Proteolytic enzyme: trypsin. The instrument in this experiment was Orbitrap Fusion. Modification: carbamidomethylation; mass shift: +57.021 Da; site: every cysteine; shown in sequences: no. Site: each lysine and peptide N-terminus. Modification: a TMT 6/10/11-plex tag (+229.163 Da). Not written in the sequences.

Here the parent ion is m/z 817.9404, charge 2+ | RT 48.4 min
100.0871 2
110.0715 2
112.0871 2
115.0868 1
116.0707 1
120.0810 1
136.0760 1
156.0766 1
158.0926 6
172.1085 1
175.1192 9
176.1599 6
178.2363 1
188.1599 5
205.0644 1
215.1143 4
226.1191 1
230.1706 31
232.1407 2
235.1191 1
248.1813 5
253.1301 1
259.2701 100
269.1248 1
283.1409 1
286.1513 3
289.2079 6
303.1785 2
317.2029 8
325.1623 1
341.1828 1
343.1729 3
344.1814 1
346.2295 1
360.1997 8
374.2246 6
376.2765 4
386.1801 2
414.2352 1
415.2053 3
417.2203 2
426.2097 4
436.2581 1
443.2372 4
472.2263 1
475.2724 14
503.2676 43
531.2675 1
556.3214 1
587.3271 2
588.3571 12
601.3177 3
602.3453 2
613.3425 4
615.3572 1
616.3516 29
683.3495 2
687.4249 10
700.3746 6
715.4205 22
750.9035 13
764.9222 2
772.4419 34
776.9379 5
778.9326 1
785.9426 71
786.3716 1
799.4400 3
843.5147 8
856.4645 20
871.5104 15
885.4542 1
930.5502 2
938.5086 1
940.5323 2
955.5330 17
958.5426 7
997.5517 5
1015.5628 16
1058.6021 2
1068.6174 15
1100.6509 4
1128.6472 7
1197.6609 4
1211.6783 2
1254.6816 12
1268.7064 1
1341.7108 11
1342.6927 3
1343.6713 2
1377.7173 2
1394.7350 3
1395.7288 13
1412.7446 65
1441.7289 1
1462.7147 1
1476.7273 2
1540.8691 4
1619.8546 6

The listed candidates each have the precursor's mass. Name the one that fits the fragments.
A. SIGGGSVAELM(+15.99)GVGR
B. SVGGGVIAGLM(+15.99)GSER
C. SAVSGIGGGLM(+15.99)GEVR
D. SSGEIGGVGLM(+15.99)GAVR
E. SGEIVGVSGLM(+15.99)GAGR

Answer: E, SGEIVGVSGLM(+15.99)GAGR. Compare the matched b and y ions: 3 for A, 3 for B, 3 for C, 3 for D and 14 for E.

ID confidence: 99%
Fragment assignments: 112.0871 is imm. R-NH3; 158.0926 is y1-NH3+; 175.1192 is y1+; 215.1143 is y2-NH3+; 230.1706 is cleaved tag; 232.1407 is y2+; 286.1513 is y3-NH3+; 289.2079 is a1+; 303.1785 is y3+; 317.2029 is b1+; 343.1729 is y4-NH3+; 346.2295 is a2+; 360.1997 is y4+; 374.2246 is b2+; 443.2372 is y5-CH4SO+; 475.2724 is a3+; 503.2676 is b3+; 556.3214 is y6-CH4SO+; 588.3571 is a4+; 613.3425 is y7-CH4SO+; 616.3516 is b4+; 687.4249 is a5+; 700.3746 is y8-CH4SO+; 715.4205 is b5+; 772.4419 is b6+; 785.9426 is prec-CH4SO++; 799.4400 is y9-CH4SO+; 843.5147 is a7+; 856.4645 is y10-CH4SO+; 871.5104 is b7+; 930.5502 is a8+; 940.5323 is b8-H2O+; 955.5330 is y11-CH4SO+; 958.5426 is b8+; 997.5517 is b9-H2O+; 1015.5628 is b9+; 1068.6174 is y12-CH4SO+; 1100.6509 is a10+; 1128.6472 is b10+; 1197.6609 is y13-CH4SO+; 1211.6783 is b11-CH4SO+; 1254.6816 is y14-CH4SO+; 1268.7064 is b12-CH4SO+